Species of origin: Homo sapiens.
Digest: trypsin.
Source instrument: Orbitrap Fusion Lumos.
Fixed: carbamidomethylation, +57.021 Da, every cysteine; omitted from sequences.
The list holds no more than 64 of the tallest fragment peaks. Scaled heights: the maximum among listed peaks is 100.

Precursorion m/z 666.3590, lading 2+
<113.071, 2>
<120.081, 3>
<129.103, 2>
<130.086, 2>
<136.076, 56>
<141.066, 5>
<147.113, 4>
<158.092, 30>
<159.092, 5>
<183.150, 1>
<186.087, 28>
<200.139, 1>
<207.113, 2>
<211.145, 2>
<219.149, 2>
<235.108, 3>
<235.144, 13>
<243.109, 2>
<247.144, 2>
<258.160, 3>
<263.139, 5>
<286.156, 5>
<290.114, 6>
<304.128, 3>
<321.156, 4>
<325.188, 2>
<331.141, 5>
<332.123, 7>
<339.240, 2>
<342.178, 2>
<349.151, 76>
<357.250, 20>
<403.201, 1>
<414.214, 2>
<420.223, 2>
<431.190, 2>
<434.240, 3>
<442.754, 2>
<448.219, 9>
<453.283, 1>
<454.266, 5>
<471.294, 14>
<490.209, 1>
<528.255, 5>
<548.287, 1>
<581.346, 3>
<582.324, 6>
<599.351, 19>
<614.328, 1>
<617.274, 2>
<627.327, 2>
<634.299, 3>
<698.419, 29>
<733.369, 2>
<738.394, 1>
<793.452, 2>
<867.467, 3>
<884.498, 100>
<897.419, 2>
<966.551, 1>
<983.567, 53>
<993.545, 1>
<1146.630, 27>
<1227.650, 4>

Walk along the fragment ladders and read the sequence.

From precursor m/z 666.3590 and charge 2+, the neutral mass comes to 1330.703 Da.

Beginning at water plus a proton (19.018), read the y ions from the C-terminus:
y1 147.113: +128.095 = K
y3 357.250: +210.137 = a gap that fits L/I + P (order open)
y4 471.294: +114.044 = N
y5 599.351: +128.057 = Q
y6 698.419: +99.068 = V
y7 884.498: +186.079 = W
y8 983.567: +99.069 = V
y9 1146.630: +163.063 = Y
Step from the final y ion to the whole peptide (MH+): 185.08 = a gap that fits A + N, or G + Q (order open)

b series from the N-terminal end, starting value H+ (1.007):
b2 186.087: +185.080 = a gap that fits A + N, or G + Q (order open)
b3 349.151: +163.064 = Y
b4 448.219: +99.068 = V
b5 634.299: +186.080 = W
b6 733.369: +99.070 = V

These singly charged ions give only part of the sequence: <185.080>YVWVQN<210.137>K.

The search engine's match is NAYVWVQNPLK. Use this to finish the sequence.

185.080: NA, 185.080 by calculation
210.137: PL, 210.137 by calculation
Whole peptide: calculated 1330.703 Da, measured 1330.703.

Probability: 0.99
Peaks accounted for:
  129.103 y1-H2O
  130.086 y1-NH3
  136.076 imm. Y
  147.113 y1
  158.092 a2
  159.092 imm. W
  183.150 int PL-CO
  186.087 b2
  207.113 int AY-CO
  211.145 int PL
  235.108 int AY
  235.144 int YV-CO
  243.109 int QN
  258.160 int VW-CO
  263.139 int YV
  286.156 int VW
  321.156 a3
  325.188 int NPL
  331.141 b3-H2O
  332.123 b3-NH3
  339.240 y3-H2O
  342.178 int VQN
  349.151 b3
  357.250 y3
  414.214 int WVQ
  420.223 a4
  431.190 b4-NH3
  434.240 y7-NH3(2+)
  442.754 y7(2+)
  448.219 b4
  453.283 y4-H2O
  454.266 y4-NH3
  471.294 y4
  528.255 int WVQN
  548.287 int YVWV
  582.324 y5-NH3
  599.351 y5
  617.274 b5-NH3
  634.299 b5
  698.419 y6
  733.369 b6
  867.467 y7-NH3
  884.498 y7
  983.567 y8
  1146.630 y9